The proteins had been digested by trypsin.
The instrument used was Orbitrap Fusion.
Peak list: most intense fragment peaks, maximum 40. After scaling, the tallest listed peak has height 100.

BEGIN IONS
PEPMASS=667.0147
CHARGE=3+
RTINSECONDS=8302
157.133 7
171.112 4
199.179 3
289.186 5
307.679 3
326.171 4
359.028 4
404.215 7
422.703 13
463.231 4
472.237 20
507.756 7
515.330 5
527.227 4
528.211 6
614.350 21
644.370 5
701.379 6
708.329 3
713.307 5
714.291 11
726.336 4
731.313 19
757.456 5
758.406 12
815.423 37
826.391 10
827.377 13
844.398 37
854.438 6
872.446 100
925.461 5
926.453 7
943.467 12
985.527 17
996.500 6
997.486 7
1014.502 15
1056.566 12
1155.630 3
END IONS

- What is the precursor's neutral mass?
  Computed: 1998.022 Da. Method: (m/z − 1.00728) × 3.

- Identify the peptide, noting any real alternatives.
    QFGPDWIVAIGGGSPIDAAK | high

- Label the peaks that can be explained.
  289.186 = y3, 404.215 = y4, 614.350 = y6, 307.679 = y6^2, 701.379 = y7, 758.406 = y8, 815.423 = y9, 872.446 = y10, 985.527 = y11, 1056.566 = y12, 1155.630 = y13, 731.313 = b6, 844.398 = b7, 943.467 = b8, 1014.502 = b9, 854.438 = y10-H2O, 527.227 = b5-H2O, 528.211 = b5-NH3, 713.307 = b6-H2O, 714.291 = b6-NH3, 826.391 = b7-H2O, 827.377 = b7-NH3, 925.461 = b8-H2O, 996.500 = b9-H2O, 171.112 = int. VA, 326.171 = int. PID

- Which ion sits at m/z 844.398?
  Peak m/z 844.398 -> b7: the first 7 residues (QFGPDWI), charge 1+.